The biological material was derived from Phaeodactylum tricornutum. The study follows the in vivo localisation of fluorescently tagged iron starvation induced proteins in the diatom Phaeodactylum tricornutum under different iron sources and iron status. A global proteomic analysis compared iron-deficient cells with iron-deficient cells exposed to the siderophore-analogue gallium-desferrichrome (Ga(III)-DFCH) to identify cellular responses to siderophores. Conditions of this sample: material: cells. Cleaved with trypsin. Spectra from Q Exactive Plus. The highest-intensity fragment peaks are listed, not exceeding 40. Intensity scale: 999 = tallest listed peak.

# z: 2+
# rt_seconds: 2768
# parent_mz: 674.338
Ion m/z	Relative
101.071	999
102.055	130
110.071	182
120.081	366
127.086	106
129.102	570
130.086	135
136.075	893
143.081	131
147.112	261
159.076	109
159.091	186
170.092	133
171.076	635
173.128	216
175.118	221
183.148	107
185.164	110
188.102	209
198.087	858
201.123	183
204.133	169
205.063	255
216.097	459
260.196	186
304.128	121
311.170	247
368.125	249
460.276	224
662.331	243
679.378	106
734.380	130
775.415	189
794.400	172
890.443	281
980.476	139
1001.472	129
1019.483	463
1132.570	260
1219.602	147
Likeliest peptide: [Carbamidomethyl]-ASIEDLSDAELK
Certainty: 0.85
Mods: carbamidomethylation on the N-terminus
Theoretical neutral mass: 1346.6565 Da
Intensity explained: 59%
Bond coverage: 9 of 11
Source protein: Phosphoglycerate kinase (PGK1, Q9M7P7)
Location: 44-55
Taxon: Phaeodactylum tricornutum
Observed mass: 1346.661 Da
Order taken from the database: S7-D8, A9-E10
Interpreted peaks: a1 at 101.07 | imm(E) at 102.06 | y1-H2O at 129.10 | y1-NH3 at 130.09 | y1 at 147.11 | int. SI-CO at 173.13 | a2 at 188.10 | b2-H2O at 198.09 | int. SI at 201.12 | b2 at 216.10 | y2 at 260.20 | b3-H2O at 311.17 | y4 at 460.28 | y6 at 662.33 | y7 at 775.42 | y8 at 890.44 | y9-H2O at 1001.47 | y9 at 1019.48 | y10 at 1132.57 | y11 at 1219.60